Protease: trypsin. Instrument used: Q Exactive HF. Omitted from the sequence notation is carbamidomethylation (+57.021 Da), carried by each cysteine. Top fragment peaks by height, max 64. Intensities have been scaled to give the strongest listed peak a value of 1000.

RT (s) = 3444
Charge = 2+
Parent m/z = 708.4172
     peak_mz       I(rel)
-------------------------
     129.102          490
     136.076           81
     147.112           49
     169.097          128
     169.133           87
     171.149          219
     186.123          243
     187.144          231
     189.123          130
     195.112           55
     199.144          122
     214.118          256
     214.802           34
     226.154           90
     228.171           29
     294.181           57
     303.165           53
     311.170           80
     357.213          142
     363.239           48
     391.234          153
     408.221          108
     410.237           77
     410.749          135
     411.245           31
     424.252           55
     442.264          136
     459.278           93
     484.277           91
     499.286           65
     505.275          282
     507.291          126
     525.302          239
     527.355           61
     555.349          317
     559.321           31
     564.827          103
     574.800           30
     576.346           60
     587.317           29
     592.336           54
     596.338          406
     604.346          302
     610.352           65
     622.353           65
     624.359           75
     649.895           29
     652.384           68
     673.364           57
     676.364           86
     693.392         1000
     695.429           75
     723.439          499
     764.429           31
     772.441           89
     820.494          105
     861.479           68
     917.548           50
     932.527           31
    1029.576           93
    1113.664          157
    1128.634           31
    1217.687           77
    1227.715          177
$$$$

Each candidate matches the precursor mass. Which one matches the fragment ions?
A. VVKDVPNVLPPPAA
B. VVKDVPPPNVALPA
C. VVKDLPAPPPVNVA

VVKDLPAPPPVNVA, choice C. Matched fragment ions of the b and y series: 3 for A, 3 for B and 18 for C.

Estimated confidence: 0.99
Assigned peaks: y_2 (189.123) | y_3 (303.165) | y_5 (499.286) | y_6 (596.338) | y_7 (693.392) | y_8 (764.429) | y_9 (861.479) | y_12 (1217.687) | b_2 (199.144) | b_4 (442.264) | b_5 (555.349) | b_7 (723.439) | b_8 (820.494) | b_8 2+ (410.749) | b_9 (917.548) | b_9 2+ (459.278) | b_11 (1113.664) | b_12 (1227.715) | y_7-NH3 (676.364) | b_4-H2O (424.252) | a_2 (171.149) | a_5 (527.355) | int. PA (169.097) | int. VN-CO (186.123) | int. PP (195.112) | int. VN (214.118) | int. VK (228.171) | int. PPV (294.181) | int. PVN (311.170) | int. KDL (357.213) | int. PPPV (391.234) | int. PPVN (408.221) | int. PVNV (410.237) | int. PPPVN (505.275) | int. PPVNV (507.291) | int. PAPPPV (559.321) | int. PPPVNV (604.346)